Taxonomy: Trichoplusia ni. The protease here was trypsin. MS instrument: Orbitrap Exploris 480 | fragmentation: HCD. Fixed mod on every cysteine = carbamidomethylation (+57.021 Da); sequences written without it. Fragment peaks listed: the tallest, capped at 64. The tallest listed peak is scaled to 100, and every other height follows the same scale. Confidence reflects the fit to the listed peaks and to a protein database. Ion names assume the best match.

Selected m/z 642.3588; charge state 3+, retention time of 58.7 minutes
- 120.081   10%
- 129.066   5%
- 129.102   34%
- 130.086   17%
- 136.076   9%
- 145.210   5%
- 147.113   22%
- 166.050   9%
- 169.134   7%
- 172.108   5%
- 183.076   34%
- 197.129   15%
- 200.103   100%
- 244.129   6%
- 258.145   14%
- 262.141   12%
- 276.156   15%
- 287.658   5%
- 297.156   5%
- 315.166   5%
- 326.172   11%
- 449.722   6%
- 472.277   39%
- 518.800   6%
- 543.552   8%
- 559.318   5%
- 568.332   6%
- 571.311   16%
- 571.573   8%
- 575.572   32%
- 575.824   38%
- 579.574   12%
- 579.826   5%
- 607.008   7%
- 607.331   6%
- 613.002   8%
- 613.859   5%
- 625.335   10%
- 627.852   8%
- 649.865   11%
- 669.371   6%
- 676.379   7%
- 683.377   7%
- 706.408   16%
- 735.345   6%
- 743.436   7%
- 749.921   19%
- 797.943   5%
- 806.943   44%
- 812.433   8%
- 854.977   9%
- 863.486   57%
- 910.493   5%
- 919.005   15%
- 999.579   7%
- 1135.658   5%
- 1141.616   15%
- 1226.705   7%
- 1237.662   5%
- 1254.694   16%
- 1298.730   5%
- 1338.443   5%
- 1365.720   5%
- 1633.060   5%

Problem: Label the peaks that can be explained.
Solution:
129.102	y1-H2O
130.086	y1-NH3
136.076	imm Y
147.113	y1
169.134	int. PV-CO
172.108	a2
183.076	b2-NH3
197.129	int. PV
200.103	b2
258.145	y2-H2O
276.156	y2
297.156	int. INS-H2O
315.166	int. INS
326.172	int. PVE
472.277	y4
518.800	y9^2
568.332	y10^2
649.865	y11^2
706.408	y12^2
743.436	y7
749.921	y13^2
797.943	y14-H2O^2
806.943	y14^2
854.977	y15-NH3^2
863.486	y15^2
919.005	y16-NH3^2
1135.658	y10
1298.730	y11

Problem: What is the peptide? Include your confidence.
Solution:
1. AQINSLYVRHTGLPVEK (very high)